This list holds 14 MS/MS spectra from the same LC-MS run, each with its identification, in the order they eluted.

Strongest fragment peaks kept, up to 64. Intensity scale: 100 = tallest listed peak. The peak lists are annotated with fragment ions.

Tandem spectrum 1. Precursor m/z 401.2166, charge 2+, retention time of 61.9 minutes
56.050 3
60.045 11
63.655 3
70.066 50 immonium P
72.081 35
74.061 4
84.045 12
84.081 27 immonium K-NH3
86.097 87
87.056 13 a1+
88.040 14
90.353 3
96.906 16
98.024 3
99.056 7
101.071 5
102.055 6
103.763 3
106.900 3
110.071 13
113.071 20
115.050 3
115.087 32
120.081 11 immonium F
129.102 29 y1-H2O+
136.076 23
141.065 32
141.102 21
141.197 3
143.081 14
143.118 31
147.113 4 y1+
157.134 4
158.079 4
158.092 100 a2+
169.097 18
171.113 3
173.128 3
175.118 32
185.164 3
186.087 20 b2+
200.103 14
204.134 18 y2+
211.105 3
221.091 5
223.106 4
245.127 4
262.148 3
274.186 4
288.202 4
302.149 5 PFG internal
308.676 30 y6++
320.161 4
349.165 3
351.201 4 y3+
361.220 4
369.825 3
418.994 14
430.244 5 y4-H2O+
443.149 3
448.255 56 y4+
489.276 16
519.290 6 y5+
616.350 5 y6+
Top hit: NAPAPFGK
Posterior probability: 99%
Next best: n/a
PTMs: none | Bond coverage: 6 of 7 | Precursor neutral mass: 800.419 Da

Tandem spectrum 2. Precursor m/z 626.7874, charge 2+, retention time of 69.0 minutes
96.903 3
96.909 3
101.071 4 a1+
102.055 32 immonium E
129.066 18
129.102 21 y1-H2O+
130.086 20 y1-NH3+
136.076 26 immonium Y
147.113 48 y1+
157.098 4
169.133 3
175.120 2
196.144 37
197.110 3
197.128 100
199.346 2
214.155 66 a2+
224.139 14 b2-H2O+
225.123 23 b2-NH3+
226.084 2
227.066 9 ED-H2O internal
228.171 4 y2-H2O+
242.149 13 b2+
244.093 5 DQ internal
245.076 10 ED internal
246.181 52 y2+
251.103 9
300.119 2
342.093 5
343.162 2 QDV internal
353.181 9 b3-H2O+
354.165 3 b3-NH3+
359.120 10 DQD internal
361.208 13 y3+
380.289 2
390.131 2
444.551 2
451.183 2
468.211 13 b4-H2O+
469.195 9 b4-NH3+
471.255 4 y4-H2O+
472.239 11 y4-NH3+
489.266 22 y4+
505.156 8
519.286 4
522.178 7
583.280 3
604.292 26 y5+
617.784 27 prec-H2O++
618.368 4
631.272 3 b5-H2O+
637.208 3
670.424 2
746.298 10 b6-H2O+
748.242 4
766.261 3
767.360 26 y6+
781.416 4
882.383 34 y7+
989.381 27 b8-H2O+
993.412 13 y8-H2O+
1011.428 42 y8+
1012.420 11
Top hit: QIEDYDQDVK
Posterior probability: 99%
Next best: n/a
PTMs: none | Bond coverage: 8 of 9 | Precursor neutral mass: 1251.560 Da

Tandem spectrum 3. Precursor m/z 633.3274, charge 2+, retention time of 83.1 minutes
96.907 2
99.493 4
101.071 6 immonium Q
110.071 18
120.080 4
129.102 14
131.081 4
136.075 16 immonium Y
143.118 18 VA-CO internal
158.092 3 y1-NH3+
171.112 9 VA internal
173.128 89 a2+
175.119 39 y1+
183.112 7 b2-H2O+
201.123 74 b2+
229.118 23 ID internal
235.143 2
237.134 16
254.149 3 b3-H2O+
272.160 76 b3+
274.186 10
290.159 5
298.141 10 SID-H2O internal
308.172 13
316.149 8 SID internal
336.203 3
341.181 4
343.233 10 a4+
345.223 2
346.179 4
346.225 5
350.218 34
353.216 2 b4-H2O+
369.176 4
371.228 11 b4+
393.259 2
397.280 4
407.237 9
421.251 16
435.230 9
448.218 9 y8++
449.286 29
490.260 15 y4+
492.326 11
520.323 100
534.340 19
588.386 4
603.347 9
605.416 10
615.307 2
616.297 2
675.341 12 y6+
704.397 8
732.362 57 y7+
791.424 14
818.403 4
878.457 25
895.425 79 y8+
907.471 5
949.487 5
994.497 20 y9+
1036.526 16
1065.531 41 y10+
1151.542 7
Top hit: TVAVYGGQSIDR
Posterior probability: 99%
Next best: n/a
PTMs: none | Bond coverage: 7 of 11 | Precursor neutral mass: 1264.640 Da

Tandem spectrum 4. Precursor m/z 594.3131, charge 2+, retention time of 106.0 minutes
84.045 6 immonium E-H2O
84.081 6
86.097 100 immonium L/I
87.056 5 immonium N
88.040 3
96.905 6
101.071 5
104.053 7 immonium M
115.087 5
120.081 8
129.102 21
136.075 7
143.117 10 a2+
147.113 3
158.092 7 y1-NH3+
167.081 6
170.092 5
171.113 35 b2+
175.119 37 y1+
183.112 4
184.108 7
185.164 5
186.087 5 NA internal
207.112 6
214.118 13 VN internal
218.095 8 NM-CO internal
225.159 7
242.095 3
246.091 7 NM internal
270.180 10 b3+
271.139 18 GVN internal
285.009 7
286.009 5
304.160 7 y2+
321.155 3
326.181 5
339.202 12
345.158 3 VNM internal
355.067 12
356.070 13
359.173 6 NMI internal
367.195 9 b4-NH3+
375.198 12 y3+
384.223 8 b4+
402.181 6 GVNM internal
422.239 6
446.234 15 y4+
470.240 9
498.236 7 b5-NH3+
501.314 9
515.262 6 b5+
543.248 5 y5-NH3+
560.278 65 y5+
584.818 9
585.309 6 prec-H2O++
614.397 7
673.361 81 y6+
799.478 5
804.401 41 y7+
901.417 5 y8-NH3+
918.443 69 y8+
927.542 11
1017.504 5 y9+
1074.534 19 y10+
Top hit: IGVNMINAAER
Posterior probability: 99%
Next best: n/a
PTMs: none | Bond coverage: 10 of 10 | Precursor neutral mass: 1186.612 Da

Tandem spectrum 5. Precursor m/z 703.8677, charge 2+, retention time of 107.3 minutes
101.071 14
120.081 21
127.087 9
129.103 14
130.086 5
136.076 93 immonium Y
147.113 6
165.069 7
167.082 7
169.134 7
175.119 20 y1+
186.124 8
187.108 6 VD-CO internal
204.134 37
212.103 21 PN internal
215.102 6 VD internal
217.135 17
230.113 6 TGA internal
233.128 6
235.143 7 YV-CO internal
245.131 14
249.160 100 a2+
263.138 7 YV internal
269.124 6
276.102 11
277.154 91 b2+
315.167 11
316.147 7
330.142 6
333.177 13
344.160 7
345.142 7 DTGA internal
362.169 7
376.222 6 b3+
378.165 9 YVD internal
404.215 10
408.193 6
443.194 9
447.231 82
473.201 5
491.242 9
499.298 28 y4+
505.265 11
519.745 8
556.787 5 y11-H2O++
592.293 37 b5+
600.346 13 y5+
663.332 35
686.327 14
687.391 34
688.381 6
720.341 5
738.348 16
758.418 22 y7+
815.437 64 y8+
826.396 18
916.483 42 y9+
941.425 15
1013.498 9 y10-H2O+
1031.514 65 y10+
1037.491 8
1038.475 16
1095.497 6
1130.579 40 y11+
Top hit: LYVDTGASTPNLR
Posterior probability: 99%
Next best: n/a
PTMs: none | Bond coverage: 8 of 12 | Precursor neutral mass: 1405.721 Da
Probable co-eluting peptide: FPYTTQM(+15.99)QGPNYASTAEGK, 3+, precursor 702.99. Ions: 147.113 y1+, 204.134 y2+, 245.131 b2+, 333.177 y3+, 404.215 y4+, 408.193 b3+, 505.265 y5+, 663.332 y7+, 738.348 b6+, 826.396 y8+, 1037.491 y10+

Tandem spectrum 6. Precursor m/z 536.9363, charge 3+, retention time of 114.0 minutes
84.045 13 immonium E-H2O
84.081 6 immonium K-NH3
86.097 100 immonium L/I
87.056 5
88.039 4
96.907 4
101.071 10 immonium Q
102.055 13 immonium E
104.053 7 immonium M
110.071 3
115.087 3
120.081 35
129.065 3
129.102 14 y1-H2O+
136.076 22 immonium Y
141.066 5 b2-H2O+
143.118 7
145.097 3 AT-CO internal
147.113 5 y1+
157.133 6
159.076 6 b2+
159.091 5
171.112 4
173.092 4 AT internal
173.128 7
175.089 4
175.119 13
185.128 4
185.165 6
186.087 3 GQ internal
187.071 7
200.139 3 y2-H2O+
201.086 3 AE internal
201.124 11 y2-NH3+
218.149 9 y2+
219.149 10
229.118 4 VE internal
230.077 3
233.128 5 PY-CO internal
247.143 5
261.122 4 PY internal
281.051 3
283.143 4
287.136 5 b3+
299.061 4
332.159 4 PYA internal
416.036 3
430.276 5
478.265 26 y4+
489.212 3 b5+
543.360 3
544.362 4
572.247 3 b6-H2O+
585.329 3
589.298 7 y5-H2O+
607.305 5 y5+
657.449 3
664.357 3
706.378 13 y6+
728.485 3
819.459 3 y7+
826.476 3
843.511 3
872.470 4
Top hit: TGQMATAEIVEPYAK
Posterior probability: 99%
Next best: n/a
PTMs: none | Bond coverage: 9 of 14 | Precursor neutral mass: 1607.787 Da

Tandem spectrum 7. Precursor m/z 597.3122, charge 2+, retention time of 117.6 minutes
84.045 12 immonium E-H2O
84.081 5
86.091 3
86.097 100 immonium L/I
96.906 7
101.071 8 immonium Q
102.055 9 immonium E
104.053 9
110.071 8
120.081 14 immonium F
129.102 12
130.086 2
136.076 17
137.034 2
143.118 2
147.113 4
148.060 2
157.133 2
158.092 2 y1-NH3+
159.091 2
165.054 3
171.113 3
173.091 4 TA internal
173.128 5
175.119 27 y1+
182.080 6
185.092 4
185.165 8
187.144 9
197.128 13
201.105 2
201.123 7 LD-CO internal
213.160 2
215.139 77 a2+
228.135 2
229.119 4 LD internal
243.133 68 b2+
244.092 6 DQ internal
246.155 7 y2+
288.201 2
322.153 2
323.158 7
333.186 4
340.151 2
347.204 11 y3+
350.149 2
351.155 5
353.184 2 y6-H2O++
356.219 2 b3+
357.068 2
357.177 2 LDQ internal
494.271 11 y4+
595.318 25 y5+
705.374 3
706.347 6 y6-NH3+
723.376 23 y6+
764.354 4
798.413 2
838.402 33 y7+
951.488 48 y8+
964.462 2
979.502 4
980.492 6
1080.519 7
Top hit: LELDQTFTAR
Posterior probability: 99%
Next best: n/a
PTMs: none | Bond coverage: 8 of 9 | Precursor neutral mass: 1192.610 Da

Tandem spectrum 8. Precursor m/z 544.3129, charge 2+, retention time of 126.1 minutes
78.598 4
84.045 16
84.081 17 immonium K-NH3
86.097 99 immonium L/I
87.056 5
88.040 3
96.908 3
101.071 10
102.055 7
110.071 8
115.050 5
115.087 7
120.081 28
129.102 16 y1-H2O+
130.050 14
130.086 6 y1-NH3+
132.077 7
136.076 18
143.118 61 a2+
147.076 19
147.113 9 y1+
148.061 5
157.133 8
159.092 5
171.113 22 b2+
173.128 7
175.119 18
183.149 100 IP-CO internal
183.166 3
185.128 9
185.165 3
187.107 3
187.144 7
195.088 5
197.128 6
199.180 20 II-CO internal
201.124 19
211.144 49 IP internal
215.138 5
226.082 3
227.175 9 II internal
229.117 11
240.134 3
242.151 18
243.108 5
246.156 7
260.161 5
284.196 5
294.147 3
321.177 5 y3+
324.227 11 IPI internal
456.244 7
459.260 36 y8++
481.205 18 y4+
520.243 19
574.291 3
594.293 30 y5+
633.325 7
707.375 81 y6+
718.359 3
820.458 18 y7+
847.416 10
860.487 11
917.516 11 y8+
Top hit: GIPIIIC(+57.02)SSK
Posterior probability: 99%
Next best: n/a
PTMs: carbamidomethylation on C7 | Bond coverage: 7 of 9 | Precursor neutral mass: 1086.611 Da

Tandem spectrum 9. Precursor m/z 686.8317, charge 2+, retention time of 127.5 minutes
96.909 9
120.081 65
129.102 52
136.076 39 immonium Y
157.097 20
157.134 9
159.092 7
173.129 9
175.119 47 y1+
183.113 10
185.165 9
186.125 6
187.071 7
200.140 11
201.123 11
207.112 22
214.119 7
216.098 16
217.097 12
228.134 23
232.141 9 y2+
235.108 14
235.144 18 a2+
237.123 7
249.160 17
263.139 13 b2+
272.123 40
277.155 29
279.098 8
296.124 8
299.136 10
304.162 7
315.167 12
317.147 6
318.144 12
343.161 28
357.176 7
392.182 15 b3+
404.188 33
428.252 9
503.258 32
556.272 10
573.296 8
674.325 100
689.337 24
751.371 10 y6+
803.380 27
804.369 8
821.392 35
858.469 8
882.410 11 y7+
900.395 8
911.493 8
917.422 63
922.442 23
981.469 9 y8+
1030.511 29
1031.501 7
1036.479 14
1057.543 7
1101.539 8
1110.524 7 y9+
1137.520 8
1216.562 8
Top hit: VYEVMYQLDGR
Posterior probability: 99%
Next best: n/a
PTMs: none | Bond coverage: 6 of 10 | Precursor neutral mass: 1371.649 Da

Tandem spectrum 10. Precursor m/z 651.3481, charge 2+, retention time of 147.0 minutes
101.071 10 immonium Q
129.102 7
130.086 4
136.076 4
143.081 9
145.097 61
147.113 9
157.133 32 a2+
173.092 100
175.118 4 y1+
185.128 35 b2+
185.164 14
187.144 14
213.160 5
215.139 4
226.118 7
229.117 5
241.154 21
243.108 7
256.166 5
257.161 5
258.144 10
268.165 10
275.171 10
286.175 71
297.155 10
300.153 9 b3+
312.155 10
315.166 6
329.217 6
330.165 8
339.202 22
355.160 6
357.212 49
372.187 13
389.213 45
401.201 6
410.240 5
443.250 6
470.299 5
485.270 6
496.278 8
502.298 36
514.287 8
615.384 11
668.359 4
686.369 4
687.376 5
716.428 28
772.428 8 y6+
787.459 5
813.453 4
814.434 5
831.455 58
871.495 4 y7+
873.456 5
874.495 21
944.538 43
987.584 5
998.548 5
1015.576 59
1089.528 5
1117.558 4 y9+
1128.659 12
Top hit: ALDMVLNQIER
Posterior probability: 90%
Next best: n/a
PTMs: none | Bond coverage: 5 of 10 | Precursor neutral mass: 1300.682 Da
Probable co-eluting peptide: TAIAIDTIINQK, 2+, precursor 650.88. Ions: 147.113 y1+, 173.092 b2+, 275.171 y2+, 286.175 b3+, 357.212 b4+, 389.213 y3+, 470.299 b5+, 502.298 y4+, 615.384 y5+, 686.369 b7+, 716.428 y6+, 831.455 y7+, 944.538 y8+, 1015.576 y9+, 1128.659 y10+

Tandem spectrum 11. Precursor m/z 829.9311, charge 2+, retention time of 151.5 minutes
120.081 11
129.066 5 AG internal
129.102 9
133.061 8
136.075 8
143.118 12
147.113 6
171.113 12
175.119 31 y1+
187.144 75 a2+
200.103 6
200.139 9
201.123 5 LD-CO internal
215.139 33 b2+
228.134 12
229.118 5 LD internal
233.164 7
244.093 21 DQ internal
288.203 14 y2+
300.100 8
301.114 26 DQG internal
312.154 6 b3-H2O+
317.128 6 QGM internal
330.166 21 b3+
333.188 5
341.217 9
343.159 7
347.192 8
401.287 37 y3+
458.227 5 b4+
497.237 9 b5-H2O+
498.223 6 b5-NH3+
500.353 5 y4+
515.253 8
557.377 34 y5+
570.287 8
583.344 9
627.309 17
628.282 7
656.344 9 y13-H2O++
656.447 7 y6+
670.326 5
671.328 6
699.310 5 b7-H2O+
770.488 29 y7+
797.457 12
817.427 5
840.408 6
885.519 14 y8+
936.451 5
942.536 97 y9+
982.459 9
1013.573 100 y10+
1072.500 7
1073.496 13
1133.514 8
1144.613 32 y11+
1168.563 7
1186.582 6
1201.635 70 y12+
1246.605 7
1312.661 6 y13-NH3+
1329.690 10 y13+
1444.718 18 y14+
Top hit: TLDQGMAGDNVGVLLR
Posterior probability: 99%
Next best: n/a
PTMs: none | Bond coverage: 14 of 15 | Precursor neutral mass: 1657.848 Da

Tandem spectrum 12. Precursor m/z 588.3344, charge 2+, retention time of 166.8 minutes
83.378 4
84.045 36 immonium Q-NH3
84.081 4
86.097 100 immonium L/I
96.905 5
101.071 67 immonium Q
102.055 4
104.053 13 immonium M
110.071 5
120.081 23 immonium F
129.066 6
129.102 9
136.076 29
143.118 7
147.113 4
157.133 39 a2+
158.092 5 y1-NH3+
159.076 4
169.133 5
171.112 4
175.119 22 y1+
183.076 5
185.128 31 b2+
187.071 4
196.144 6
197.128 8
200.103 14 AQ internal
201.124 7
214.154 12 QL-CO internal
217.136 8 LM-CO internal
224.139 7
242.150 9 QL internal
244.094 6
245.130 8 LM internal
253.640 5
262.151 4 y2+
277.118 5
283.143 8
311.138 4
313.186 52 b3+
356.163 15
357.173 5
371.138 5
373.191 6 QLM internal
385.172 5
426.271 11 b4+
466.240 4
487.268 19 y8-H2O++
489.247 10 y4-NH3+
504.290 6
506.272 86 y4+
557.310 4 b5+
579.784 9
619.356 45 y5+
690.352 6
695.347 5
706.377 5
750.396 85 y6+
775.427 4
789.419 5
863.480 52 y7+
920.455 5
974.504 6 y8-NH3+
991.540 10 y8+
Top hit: LAQLMLPFSR
Posterior probability: 99%
Next best: n/a
PTMs: none | Bond coverage: 7 of 9 | Precursor neutral mass: 1174.654 Da

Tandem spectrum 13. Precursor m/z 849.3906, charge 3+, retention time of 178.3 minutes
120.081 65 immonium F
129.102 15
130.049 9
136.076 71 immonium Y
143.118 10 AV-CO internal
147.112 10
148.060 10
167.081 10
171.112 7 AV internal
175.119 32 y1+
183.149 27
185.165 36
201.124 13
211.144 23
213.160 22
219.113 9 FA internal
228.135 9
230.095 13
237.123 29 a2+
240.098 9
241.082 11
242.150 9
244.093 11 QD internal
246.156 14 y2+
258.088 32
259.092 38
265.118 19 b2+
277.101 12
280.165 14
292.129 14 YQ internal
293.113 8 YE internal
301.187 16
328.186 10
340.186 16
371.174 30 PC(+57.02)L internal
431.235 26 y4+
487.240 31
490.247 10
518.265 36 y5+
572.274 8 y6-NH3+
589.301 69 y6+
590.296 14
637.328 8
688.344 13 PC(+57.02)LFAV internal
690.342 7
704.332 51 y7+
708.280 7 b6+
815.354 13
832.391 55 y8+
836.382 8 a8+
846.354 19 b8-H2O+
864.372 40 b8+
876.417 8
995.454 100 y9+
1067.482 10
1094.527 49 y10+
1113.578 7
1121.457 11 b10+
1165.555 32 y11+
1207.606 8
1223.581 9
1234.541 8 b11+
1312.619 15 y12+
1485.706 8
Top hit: TYEQGEGVPC(+57.02)LFAVYQDASGQAR
Posterior probability: 99%
Next best: n/a
PTMs: carbamidomethylation on C10 | Bond coverage: 15 of 22 | Precursor neutral mass: 2545.150 Da

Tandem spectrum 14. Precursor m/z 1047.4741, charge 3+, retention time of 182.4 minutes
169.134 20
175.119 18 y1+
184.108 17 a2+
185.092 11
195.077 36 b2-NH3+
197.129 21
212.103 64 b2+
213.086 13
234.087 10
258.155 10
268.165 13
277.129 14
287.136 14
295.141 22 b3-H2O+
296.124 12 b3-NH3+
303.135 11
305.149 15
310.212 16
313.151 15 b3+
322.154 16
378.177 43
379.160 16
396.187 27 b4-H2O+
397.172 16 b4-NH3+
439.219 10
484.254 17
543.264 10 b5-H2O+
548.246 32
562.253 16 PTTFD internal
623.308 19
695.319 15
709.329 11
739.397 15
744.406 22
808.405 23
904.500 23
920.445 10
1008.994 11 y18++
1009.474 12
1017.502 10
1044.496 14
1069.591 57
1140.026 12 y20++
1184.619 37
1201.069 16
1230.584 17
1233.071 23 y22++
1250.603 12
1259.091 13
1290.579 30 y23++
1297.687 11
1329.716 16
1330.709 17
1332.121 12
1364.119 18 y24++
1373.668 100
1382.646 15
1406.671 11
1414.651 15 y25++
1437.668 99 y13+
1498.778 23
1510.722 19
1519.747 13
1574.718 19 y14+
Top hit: NPTTFDGEFDISELHPATSSSDIFPEMR
Posterior probability: 90%
Next best: n/a
PTMs: none | Bond coverage: 10 of 27 | Precursor neutral mass: 3139.400 Da

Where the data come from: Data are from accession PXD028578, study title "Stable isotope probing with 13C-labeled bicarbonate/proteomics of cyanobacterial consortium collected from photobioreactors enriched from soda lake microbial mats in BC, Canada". The sample under study is from Phormidium sp. OSCR. Sample details: material: cell pellet; treatment: 13C-bicarbonate (2% 13C); setting: stirred photobioreactor, 16:8 h light:dark. Enzyme used for proteolysis: trypsin. Instrument used: Q Exactive. Fragmentation used: HCD.